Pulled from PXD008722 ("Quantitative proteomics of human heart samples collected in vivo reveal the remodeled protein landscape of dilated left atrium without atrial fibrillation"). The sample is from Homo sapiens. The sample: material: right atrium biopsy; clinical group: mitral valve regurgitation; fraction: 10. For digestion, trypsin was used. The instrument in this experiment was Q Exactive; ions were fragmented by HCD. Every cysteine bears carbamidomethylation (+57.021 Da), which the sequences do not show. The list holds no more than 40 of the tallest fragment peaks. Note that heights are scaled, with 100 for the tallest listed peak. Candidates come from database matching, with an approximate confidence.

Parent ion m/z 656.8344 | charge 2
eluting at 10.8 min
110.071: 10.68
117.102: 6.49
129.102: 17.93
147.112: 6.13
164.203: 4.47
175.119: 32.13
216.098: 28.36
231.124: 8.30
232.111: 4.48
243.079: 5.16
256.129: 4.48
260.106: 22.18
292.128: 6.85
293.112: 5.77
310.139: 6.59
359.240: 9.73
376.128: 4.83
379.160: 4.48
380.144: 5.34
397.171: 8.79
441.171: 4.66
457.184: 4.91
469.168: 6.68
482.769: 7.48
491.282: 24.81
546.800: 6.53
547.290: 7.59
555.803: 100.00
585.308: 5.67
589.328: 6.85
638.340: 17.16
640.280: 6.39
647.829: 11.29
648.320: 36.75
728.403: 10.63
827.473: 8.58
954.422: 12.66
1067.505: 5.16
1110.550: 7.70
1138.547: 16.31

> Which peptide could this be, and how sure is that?
  SDEHVRTELAR - confident

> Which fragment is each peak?
y1 +R at 175.119; y3 +LA at 359.240; y5 +TE at 589.328; y8 2+ +HVR at 491.282; y9 2+ +E at 555.803; b4 at 469.168; b8 at 954.422; b9 +L at 1067.505; b10 +A at 1138.547; y6-NH3 at 728.403; y7-NH3 at 827.473; y8-NH3 2+ at 482.769; y9-H2O 2+ at 546.800; y9-NH3 2+ at 547.290; a4 at 441.171; a10 at 1110.550; precursor-H2O 2+ at 647.829; precursor-NH3 2+ at 648.320; H immonium at 110.071

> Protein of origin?
Rho-related GTP-binding protein RhoB (RHOB, P62745), residues 123 to 133.

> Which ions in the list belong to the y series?
y1, y3, y5, y8 and y9.

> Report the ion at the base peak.
For m/z 555.803, the assignment is y9 2+: the last 9 residues (EHVRTELAR), charge 2+.

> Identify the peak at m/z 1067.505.
The signal at m/z 1067.505 corresponds to b9, namely the first 9 residues (SDEHVRTEL), charge 1+.